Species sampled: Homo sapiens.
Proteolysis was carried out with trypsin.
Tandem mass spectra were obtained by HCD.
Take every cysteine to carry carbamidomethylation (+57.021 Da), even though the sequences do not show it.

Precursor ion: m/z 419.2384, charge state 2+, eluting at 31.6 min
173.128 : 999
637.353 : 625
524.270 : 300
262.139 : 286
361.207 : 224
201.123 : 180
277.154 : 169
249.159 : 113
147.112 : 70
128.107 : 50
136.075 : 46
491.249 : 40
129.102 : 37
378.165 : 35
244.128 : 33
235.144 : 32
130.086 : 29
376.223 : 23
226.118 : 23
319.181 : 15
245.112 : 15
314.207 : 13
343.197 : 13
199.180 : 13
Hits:
1. SIIYVDK	very strong, 99%
Modified residues: none
Chemical formula: C39H64N8O12
Theoretical neutral mass: 836.4644 Da
Precursor mass error: -2.5 ppm
Intensity explained: 97%
Bond coverage: 5 of 6
Organism: Homo sapiens
Measured neutral mass: 836.462 Da
Fragment assignments: 147.112 is y(1), 262.139 is y(2), 361.207 is y(3), 524.270 is y(4), 637.353 is y(5), 319.181 is y(5)++, 201.123 is b(2), 314.207 is b(3), 129.102 is y(1)-H2O, 130.086 is y(1)-NH3, 244.128 is y(2)-H2O, 245.112 is y(2)-NH3, 343.197 is y(3)-H2O, 173.128 is a(2), 249.159 is internal-IY-CO, 277.154 is internal-IY, 376.223 is internal-IYV, 378.165 is internal-YVD, 491.249 is internal-IYVD, 136.075 is imm(Y)